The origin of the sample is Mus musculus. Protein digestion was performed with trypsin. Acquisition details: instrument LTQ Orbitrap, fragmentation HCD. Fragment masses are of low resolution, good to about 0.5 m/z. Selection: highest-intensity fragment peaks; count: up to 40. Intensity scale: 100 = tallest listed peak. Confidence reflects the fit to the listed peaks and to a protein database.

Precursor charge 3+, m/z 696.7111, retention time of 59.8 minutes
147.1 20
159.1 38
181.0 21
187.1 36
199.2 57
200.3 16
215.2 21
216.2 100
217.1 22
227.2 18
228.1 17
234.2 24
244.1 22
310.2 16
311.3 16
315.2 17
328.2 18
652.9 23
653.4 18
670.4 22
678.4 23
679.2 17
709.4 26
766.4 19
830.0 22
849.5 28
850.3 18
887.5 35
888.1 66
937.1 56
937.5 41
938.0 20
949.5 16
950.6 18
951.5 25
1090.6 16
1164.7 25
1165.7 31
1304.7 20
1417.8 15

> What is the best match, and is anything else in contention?
1) SQVDQLLTISLREEELSK: high, 99%

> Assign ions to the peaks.
y1	147.1
y2	234.2
y9	1090.6
y11	1304.7
y11 2+	652.9
y12	1417.8
y12 2+	709.4
y14 2+	830.0
y15 2+	887.5
y16 2+	937.1
b2	216.2
b3	315.2
b2-NH3	199.2
b7-H2O or y13 2+	766.4

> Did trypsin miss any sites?
1 missed: after R12.